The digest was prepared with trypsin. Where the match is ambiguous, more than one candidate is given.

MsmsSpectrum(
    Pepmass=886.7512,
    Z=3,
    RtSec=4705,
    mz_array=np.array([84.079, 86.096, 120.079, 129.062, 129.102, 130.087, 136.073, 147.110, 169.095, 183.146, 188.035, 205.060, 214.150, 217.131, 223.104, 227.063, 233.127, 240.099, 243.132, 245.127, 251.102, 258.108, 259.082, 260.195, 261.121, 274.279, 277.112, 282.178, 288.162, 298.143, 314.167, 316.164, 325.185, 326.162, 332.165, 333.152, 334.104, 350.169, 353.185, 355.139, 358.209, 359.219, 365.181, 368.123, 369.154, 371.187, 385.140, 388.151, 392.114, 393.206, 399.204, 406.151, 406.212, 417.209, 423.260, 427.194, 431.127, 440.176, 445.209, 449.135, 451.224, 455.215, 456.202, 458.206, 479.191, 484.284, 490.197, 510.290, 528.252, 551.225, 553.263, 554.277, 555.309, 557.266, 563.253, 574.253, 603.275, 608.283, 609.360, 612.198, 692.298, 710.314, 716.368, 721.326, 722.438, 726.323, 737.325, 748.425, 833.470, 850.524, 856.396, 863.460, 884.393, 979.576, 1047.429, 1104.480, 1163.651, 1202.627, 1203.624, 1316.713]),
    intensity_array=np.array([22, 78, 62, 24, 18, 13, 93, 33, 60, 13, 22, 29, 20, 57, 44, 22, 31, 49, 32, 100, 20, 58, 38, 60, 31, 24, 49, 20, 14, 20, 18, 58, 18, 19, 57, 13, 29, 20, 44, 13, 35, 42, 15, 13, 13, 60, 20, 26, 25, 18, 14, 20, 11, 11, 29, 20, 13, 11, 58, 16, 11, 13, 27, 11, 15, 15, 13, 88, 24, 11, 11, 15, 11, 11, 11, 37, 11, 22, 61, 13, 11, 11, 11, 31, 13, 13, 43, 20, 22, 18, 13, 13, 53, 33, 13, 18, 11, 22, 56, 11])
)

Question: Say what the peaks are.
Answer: 84.079: Imm-K-NH3, 86.096: Imm-L/I, 120.079: Imm-F, 129.102: y1-H2O, 130.087: y1-NH3, 136.073: Imm-Y, 147.110: y1, 233.127: a2, 260.195: y2, 261.121: b2, 314.167: AIE internal, 316.164: PAF internal, 332.165: b3, 334.104: GM(+15.99)E internal, 350.169: VSY internal, 353.185: IEQ-H2O internal, 368.123: YGM(+15.99) internal, 371.187: IEQ internal, 392.114: M(+15.99)ED internal, 423.260: y3, 440.176: EFY internal, 445.209: PAFE internal, 449.135: GM(+15.99)ED internal, 484.284: IEQI internal, 510.290: y4, 574.253: PAFEE internal, 608.283: b5, 609.360: y5, 721.326: PAFEEF internal, 722.438: y6, 737.325: b6, 833.470: y7-NH3, 850.524: y7, 856.396: a7, 884.393: b7, 979.576: y8, 1047.429: b8, 1104.480: b9, 1163.651: y10

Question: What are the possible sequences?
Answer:
1. YPAFEEFYGM(+15.99)EDAIEQIVSYLK | 0.99

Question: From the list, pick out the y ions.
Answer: y1, y2, y3, y4, y5, y6, y7, y8 and y10.

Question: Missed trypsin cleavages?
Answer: No site was missed.

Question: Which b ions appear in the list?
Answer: b2, b3, b5, b6, b7, b8 and b9.